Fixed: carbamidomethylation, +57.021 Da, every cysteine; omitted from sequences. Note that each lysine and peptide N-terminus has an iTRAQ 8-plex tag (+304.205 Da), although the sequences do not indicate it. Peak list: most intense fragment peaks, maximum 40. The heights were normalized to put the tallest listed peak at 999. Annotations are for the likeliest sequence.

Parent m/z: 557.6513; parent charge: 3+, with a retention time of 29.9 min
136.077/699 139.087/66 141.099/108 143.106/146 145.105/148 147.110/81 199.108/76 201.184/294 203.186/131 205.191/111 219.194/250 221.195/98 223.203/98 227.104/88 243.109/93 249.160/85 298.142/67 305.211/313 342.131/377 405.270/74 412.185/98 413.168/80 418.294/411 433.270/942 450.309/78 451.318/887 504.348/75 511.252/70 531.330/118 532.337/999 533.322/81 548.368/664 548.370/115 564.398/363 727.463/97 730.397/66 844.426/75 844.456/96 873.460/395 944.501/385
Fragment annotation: {"451.318": "y1", "564.398": "y2", "727.463": "y3", "418.294": "b1", "532.337": "b2", "873.460": "b5", "944.501": "b6", "504.348": "a2", "199.108": "internal PE-CO", "227.104": "internal PE", "342.131": "internal PED", "413.168": "internal PEDA", "136.077": "imm. Y", "305.211": "whole tag"}
Peptide: LNPEDAYIK 99%
Modifications: only the fixed ones
Formula: C62[13C]14H123N17[15N]2O22
Backbone bonds with an ion: 6 of 8
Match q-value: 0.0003
Source protein: Interferon induced protein with tetratricopeptide repeats 1 (IFIT1, A0ABI7WC01)
Residues: 226-234
Organism: Felis catus
Observed mass: 1669.932 Da
Order not fixed by the main ion series: P3-D5

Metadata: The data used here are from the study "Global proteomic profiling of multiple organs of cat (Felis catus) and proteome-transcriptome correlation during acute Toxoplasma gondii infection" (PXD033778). Species of origin: Felis catus. Sample details: time: 7 days post-infection. The protein sample was treated with trypsin for digestion. MS/MS acquired on TripleTOF 5600.